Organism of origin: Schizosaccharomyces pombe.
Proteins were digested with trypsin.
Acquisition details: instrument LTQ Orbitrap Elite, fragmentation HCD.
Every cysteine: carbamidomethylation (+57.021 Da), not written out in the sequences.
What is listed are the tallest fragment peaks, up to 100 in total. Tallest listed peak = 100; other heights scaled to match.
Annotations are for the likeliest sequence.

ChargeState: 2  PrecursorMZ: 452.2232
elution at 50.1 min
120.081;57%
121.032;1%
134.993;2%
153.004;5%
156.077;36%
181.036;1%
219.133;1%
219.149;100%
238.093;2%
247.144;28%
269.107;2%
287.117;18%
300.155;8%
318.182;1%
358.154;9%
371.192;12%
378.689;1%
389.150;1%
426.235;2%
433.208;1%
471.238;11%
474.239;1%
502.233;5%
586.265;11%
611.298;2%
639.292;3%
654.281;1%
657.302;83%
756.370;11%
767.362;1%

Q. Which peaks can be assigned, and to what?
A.
y1	156.077
y2	287.117
y3	358.154
y4	471.238
y5	586.265
y6	657.302
y7	756.370
y7^2	378.689
b2	247.144
b3	318.182
b4	433.208
y2-H2O	269.107
y6-H2O	639.292
a2	219.149
int(ADI)	300.155
int(ADIA)	371.192
immonium F	120.081

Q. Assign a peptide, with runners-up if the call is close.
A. FVADIAMH - 99%

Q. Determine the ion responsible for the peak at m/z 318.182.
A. m/z: 318.182 | Ion: b3 | Description: the first 3 residues (FVA), charge 1+

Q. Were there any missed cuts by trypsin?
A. No missed sites.

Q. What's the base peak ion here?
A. At m/z 219.149: a2, corresponding to the first 2 residues (FV), charge 1+, minus CO.

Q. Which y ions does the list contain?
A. y1, y2, y3, y4, y5, y6 and y7.